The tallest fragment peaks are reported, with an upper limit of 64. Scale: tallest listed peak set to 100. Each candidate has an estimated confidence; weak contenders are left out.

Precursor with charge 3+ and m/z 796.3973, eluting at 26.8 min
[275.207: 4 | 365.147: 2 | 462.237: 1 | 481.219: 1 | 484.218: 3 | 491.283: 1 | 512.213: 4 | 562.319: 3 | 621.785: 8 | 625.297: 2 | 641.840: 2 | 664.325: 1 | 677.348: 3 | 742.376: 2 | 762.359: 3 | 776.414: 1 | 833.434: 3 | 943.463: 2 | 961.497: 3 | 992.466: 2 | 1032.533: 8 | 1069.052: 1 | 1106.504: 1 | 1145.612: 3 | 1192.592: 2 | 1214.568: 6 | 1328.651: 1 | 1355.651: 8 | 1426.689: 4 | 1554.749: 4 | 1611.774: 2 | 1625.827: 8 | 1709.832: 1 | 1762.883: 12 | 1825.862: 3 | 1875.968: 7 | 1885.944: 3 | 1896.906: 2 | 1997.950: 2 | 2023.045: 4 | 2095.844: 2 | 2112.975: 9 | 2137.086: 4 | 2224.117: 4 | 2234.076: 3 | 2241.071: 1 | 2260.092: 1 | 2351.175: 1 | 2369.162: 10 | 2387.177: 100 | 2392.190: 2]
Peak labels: 275.207 y2+ | 365.147 b3+ | 462.237 int(SNFL) | 484.218 a4+ | 491.283 y4+ | 512.213 b4+ | 562.319 y5+ | 621.785 b11++ | 625.297 b5+ | 641.840 y12++ | 677.348 y6+ | 762.359 b6+ | 776.414 y7+ | 833.434 y8+ | 961.497 y9+ | 1032.533 y10+ | 1069.052 y20++ | 1145.612 y11+ | 1355.651 b12+ | 1426.689 b13+ | 1554.749 b14+ | 1611.774 b15+ | 1625.827 y16+ | 1762.883 y17+ | 1825.862 b17+ | 1875.968 y18+ | 1896.906 b18+ | 1997.950 b19+ | 2023.045 y19+ | 2112.975 b20+ | 2137.086 y20+ | 2224.117 y21+ | 2241.071 b21+ | 2387.177 precursor+
Proposed peptide: YSNFLHGQSAHIAQGVDATDKK
Conf.: 99%
Alternatives: none in contention
Modifications: none | Elemental formula: C104H159N31O34 | Calculated monoisotopic mass: 2386.1666 Da | Bond coverage: 18 of 21 | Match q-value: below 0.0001 | From protein: Methionine adenosyltransferase (metK, A0A0H3C5U2) | Residues: 107-128 | Species: Caulobacter vibrioides | Measured neutral mass: 2386.170 Da | Residues whose order the peaks leave open: G7-A10

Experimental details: Taxon: Caulobacter vibrioides NA1000. Conditions of this sample: strain: NA1000; material: whole cells. Protease: trypsin. MS/MS acquired on timsTOF Pro.